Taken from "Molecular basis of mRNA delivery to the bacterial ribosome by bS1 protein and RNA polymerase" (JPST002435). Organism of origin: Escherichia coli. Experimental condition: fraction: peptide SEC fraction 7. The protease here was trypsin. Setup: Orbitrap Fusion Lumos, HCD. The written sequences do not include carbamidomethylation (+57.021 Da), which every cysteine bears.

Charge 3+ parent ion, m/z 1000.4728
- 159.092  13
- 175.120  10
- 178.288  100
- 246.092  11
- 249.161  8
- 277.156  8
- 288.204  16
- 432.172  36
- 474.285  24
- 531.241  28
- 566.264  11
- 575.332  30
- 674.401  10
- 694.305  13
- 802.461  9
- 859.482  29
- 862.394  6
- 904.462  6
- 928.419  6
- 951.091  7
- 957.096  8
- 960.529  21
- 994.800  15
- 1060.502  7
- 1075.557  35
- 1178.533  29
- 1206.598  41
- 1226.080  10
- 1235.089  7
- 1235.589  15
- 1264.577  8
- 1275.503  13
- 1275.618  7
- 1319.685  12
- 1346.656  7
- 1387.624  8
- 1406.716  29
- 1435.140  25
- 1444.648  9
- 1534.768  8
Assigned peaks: 1206.598 is y10, 432.172 is b3, 1075.557 is y9, 575.332 is y4, 859.482 is y7, 1406.716 is y12, 531.241 is b4, 474.285 is y3, 960.529 is y8, 288.204 is y2, 1235.589 is y22^2+i, 994.800 is p-NH3^3, 694.305 is b5, 159.092 is imm W, 1319.685 is y11, 246.092 is b2, 175.120 is y1, 1226.080 is y22-H2O^2, 674.401 is y5, 802.461 is y6, 1534.768 is y13, 1275.618 is y23-H2O^2, 1235.089 is y22^2, 1060.502 is y19^2, 862.394 is b7-H2O
Candidate: NMWVYSVDNGPMAQSLMDTGQVTWLR (very high, 99%)
Mods: none | Chemical formula: C131H199N35O40S3 | Theoretical neutral mass: 2998.3776 Da | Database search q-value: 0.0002 | Protein's organism: Escherichia coli | Stretches of unproven order: N1-M2, S6-V7, D8-A13